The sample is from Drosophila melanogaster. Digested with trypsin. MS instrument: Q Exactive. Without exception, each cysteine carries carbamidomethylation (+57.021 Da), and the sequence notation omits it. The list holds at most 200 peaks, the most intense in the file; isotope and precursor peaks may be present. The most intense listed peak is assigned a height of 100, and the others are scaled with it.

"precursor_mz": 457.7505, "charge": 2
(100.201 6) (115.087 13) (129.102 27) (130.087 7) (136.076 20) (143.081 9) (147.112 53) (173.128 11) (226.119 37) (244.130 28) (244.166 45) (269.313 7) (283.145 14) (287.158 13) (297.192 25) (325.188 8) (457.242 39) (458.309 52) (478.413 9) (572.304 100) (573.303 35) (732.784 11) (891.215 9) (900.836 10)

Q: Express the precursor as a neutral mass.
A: Neutral mass: 913.486 Da; formula: (m/z − 1.00728) × 2.

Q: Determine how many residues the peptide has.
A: 10 residues.

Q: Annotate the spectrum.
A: 147.112 (y1), 244.166 (y2), 572.304 (y6), 143.081 (b2), 244.130 (b3), 129.102 (y1-H2O), 130.087 (y1-NH3), 226.119 (b3-H2O), 325.188 (b4-H2O), 115.087 (a2), 573.303 (y6 M+1)

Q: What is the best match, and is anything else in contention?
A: {"AATVPSGSPK": 0.99}

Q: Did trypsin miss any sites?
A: Missed sites: 0.

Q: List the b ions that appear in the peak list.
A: b2 and b3.